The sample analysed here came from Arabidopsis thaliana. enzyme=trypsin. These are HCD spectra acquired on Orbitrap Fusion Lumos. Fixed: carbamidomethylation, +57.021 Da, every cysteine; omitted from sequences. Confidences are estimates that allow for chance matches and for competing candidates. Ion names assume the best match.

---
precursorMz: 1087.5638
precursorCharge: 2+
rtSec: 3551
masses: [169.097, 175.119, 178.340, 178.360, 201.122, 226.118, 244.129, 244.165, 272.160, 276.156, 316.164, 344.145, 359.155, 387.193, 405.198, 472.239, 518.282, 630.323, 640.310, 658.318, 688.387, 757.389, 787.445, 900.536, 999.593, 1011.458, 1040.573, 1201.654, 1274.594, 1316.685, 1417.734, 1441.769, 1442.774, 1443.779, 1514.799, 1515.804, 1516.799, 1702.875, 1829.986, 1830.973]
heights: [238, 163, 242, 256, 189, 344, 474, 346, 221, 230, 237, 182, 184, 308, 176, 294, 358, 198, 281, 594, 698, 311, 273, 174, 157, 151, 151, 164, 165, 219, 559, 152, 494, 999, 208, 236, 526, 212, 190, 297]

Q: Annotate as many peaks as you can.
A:
276.156 → y2
405.198 → y3
518.282 → y4
688.387 → y6
787.445 → y7
900.536 → y8
999.593 → y9
1201.654 → y11
1316.685 → y12
1417.734 → y13
1516.799 → y14
1702.875 → y15
1830.973 → y16
344.145 → b3
472.239 → b4
658.318 → b5
757.389 → b6
1274.594 → b11
387.193 → y3-H2O
640.310 → b5-H2O
201.122 → a2
630.323 → a5
244.129 → int. DK
359.155 → int. DDK

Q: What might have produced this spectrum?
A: IDDKWVTDSDVIVGILEEK, probability 99%